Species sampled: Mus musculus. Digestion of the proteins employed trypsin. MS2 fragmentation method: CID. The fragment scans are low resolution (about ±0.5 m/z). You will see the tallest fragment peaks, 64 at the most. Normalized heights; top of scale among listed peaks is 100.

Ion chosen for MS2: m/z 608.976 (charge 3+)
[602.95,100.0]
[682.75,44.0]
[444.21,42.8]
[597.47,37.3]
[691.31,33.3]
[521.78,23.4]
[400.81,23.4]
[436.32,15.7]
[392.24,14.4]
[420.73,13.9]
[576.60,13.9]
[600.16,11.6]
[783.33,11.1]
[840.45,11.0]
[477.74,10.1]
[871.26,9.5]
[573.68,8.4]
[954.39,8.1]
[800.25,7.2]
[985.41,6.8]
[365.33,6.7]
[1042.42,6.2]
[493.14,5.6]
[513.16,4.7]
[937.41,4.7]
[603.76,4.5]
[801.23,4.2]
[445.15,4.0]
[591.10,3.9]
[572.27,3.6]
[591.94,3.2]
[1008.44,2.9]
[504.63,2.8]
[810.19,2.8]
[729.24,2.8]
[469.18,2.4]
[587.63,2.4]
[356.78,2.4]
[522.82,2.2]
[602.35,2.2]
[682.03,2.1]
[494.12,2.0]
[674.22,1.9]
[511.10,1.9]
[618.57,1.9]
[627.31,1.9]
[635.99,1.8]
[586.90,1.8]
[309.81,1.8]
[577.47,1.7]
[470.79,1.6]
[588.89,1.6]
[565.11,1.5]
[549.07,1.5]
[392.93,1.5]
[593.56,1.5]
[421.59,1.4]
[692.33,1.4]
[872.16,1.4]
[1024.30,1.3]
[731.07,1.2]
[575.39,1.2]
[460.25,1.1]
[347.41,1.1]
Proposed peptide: (tmt)-ENQQAANGPNQPSAR(me) (probable)
Mods: a TMT 6/10/11-plex tag on the N-terminus and methylation on R15; Formula: C71[13C]4H122N25[15N]O27; Calculated monoisotopic mass: 1823.9077 Da; Share of listed intensity explained: 71%; Observed mass: 1823.906 Da; Residues the ladder does not order: E1-Q4, P9-N10, P12-R15
Peak identities:
[602.95,100.0] "precursor-H2O 3+"
[682.75,44.0] "b11-H2O 2+"
[444.21,42.8] "y4"
[597.47,37.3] "?"
[691.31,33.3] "b11 2+"
[521.78,23.4] "b8 2+"
[400.81,23.4] "b5 2+"
[436.32,15.7] "b6 2+"
[392.24,14.4] "y7 2+"
[420.73,13.9] "y8 2+"
[576.60,13.9] "?"
[600.16,11.6] "?"
[783.33,11.1] "?"
[840.45,11.0] "y8"
[477.74,10.1] "y9 2+"
[871.26,9.5] "b6"
[573.68,8.4] "?"
[954.39,8.1] "y9"
[800.25,7.2] "b5"
[985.41,6.8] "b7"
[365.33,6.7] "?"
[1042.42,6.2] "b8"
[493.14,5.6] "b7 2+"
[513.16,4.7] "?"
[937.41,4.7] "y9-NH3"
[603.76,4.5] "?"
[801.23,4.2] "b5 13C"
[445.15,4.0] "?"
[591.10,3.9] "?"
[572.27,3.6] "y5"
[591.94,3.2] "?"
[1008.44,2.9] "y10-NH3"
[504.63,2.8] "?"
[810.19,2.8] "?"
[729.24,2.8] "b4"
[469.18,2.4] "?"
[587.63,2.4] "?"
[356.78,2.4] "?"
[522.82,2.2] "?"
[602.35,2.2] "?"
[682.03,2.1] "?"
[494.12,2.0] "?"
[674.22,1.9] "?"
[511.10,1.9] "?"
[618.57,1.9] "?"
[627.31,1.9] "?"
[635.99,1.8] "?"
[586.90,1.8] "?"
[309.81,1.8] "?"
[577.47,1.7] "?"
[470.79,1.6] "?"
[588.89,1.6] "?"
[565.11,1.5] "?"
[549.07,1.5] "?"
[392.93,1.5] "?"
[593.56,1.5] "?"
[421.59,1.4] "?"
[692.33,1.4] "?"
[872.16,1.4] "b6 13C"
[1024.30,1.3] "?"
[731.07,1.2] "?"
[575.39,1.2] "?"
[460.25,1.1] "?"
[347.41,1.1] "?"